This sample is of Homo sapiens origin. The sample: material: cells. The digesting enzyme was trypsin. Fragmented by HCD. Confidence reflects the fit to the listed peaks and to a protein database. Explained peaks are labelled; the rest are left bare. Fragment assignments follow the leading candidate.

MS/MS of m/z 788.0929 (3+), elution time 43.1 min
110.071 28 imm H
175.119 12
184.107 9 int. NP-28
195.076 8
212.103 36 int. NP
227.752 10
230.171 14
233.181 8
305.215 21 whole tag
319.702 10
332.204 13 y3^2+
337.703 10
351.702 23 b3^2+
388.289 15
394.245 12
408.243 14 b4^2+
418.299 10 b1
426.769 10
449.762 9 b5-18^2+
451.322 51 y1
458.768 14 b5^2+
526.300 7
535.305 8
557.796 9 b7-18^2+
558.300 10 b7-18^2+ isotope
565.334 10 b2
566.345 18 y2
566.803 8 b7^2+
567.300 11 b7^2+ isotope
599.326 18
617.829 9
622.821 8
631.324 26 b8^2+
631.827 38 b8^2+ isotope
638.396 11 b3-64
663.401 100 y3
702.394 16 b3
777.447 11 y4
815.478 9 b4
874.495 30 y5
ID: [TMTpro]-LM[Oxidation]HLTSEELNPNPDK[TMTpro] [99%]
Modified residues: a TMTpro tag on the N-terminus, oxidation on M2 and a TMTpro tag on K15 | Elemental formula: C90[13C]14H170N22[15N]4O33S | Error: +3.1 ppm | Matched intensity: 77% | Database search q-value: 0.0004 | Taxon: Homo sapiens | Measured neutral mass: 2361.257 Da